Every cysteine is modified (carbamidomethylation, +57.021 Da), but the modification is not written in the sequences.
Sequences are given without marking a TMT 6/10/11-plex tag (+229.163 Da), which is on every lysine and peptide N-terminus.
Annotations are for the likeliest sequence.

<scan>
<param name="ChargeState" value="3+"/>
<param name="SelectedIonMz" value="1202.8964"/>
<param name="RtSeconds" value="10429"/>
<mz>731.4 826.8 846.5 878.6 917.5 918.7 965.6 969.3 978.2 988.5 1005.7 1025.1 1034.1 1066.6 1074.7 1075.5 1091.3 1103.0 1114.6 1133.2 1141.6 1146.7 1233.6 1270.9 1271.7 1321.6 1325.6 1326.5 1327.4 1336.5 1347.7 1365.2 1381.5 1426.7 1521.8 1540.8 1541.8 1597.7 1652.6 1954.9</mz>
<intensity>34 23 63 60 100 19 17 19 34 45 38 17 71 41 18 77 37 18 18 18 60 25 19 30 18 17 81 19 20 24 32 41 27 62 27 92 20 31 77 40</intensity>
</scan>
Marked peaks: b5 = 731.4 | y15(2+) = 826.8 | y6 = 846.5 | b6 = 878.6 | y7 = 917.5 | y7 iso1 = 918.7 | b7 = 965.6 | b16(2+) = 978.2 | y8 = 988.5 | y18(2+) = 1005.7 | y19-H2O(2+) = 1025.1 | y19(2+) = 1034.1 | b8 = 1066.6 | y9 = 1075.5 | y20(2+) = 1091.3 | y21(2+) = 1141.6 | y10 = 1146.7 | y11 = 1233.6 | y23(2+) = 1270.9 | y24(2+) = 1321.6 | b10 = 1325.6 | b10 iso1 = 1326.5 | y12 = 1347.7 | y25(2+) = 1365.2 | b25(2+) = 1381.5 | b11 = 1426.7 | y14 = 1521.8 | b12 = 1540.8 | b12 iso1 = 1541.8 | b13 = 1597.7 | b16 = 1954.9
Assignment: GSDELFSTCVTNGPFIMSSNSASAANGN[Ammonia-loss]DSK (speculative, 35%) or GSDELFSTCVTNGPFIMSSNSASAAN[Ammonia-loss]GNDSK (speculative, 35%) or none of these (speculative, 30%)
Too few site-determining ions to place the modification firmly.

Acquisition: Sample species: Homo sapiens. enzyme=trypsin. Spectra from Orbitrap Fusion Lumos, fragmentation method CID. Fragments were measured at unit resolution, so match them within 0.5 m/z.